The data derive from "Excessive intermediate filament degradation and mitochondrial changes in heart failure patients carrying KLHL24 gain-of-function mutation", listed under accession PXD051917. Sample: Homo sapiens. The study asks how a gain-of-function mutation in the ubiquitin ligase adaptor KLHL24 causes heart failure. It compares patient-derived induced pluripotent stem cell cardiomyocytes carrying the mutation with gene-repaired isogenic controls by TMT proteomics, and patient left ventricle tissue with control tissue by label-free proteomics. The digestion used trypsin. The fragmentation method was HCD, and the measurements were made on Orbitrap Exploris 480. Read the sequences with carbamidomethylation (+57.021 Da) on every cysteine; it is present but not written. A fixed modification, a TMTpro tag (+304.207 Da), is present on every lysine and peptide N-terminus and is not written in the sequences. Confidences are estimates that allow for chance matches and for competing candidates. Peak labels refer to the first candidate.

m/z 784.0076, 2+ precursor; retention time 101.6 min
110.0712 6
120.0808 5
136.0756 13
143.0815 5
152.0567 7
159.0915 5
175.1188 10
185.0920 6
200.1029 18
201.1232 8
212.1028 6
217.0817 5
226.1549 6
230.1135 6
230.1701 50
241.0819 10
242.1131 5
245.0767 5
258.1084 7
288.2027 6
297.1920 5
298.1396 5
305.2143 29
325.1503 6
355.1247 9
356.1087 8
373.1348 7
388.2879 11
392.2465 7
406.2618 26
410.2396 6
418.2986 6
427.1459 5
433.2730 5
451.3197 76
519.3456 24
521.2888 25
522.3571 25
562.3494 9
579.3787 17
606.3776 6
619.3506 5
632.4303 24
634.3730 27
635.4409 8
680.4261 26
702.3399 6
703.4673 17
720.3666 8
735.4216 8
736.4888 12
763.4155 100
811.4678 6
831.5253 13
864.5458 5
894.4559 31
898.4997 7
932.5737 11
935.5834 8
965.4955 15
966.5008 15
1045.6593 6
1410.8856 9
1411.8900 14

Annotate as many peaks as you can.
451.3197 y1, 522.3571 y2, 635.4409 y3, 736.4888 y4, 864.5458 y5, 935.5834 y6, 406.2618 b1, 519.3456 b2, 632.4303 b3, 703.4673 b4, 831.5253 b5, 932.5737 b6, 1045.6593 b7, 305.2143 cleaved tag

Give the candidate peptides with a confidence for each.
{"TLLAQTLAK": 0.99}

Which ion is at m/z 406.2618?
The ion b1 accounts for m/z 406.2618: the first residue (T), charge 1+.

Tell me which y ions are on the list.
y1, y2, y3, y4, y5 and y6.